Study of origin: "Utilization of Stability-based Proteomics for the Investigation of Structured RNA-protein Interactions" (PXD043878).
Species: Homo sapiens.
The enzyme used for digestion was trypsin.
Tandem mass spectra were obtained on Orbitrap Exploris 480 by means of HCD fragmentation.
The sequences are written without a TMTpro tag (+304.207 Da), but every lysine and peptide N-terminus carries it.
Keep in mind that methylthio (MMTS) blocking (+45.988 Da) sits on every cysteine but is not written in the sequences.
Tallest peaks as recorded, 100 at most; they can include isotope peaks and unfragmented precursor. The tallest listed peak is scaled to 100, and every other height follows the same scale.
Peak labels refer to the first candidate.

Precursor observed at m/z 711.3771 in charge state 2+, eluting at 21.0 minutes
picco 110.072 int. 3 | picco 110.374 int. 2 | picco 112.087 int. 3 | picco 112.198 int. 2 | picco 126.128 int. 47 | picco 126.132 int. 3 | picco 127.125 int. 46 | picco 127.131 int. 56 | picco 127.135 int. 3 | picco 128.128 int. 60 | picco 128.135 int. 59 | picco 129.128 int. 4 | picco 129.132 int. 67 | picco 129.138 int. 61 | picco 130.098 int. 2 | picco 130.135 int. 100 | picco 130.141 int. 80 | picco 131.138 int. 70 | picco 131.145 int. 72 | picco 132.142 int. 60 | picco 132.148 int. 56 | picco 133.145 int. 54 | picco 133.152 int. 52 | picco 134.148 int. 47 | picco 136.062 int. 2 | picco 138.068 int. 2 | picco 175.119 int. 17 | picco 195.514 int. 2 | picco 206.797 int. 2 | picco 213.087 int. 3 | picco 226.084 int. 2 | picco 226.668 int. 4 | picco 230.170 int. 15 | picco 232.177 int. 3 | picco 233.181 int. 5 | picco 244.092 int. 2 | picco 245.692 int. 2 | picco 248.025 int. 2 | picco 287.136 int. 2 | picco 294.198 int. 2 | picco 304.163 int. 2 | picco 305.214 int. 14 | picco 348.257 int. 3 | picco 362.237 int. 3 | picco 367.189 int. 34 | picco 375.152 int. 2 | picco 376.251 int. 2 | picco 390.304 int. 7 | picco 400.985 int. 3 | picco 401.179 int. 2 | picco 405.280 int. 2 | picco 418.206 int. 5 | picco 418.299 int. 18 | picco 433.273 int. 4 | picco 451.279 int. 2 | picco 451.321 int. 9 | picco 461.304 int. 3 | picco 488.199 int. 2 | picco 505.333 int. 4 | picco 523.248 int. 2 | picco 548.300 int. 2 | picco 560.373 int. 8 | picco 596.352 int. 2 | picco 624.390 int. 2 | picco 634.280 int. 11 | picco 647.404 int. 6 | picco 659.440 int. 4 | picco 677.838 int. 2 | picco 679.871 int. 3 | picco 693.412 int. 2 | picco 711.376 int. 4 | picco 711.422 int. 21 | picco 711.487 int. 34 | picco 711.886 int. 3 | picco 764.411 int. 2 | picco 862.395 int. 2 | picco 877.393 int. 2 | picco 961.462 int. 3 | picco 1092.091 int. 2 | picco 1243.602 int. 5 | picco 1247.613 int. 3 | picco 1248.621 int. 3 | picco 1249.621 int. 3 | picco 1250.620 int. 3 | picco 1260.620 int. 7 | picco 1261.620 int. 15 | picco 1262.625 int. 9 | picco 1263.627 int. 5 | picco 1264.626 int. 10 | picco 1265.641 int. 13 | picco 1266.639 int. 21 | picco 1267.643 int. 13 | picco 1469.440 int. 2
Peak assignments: 112.09 imm(R-NH3) | 126.13 reporter ion | 126.13 reporter ion | 127.13 reporter ion | 127.13 reporter ion | 127.14 reporter ion | 128.13 reporter ion | 128.14 reporter ion | 129.13 reporter ion | 129.13 reporter ion | 129.14 reporter ion | 130.14 reporter ion | 130.14 reporter ion | 131.14 reporter ion | 131.15 reporter ion | 132.14 reporter ion | 132.15 reporter ion | 133.15 reporter ion | 133.15 reporter ion | 134.15 reporter ion | 175.12 y1 | 287.14 y2-NH3 | 304.16 y2 | 305.21 whole tag | 362.24 b1 | 401.18 y3-NH3 | 418.21 y3 | 461.30 b2 | 560.37 b3 | 634.28 y5 | 659.44 b4 | 862.40 y7 | 961.46 y8
Peptide call: GVVVESENER
Certainty: 0.99
Close rivals: none
PTMs: only the fixed ones
Monoisotopic mass: 1420.7483 Da
Bond coverage: 8 of 9
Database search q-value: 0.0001
Protein match: Biorientation of chromosomes in cell division protein 1-like 1 (BOD1L1, Q8NFC6)
Measured neutral mass: 1420.740 Da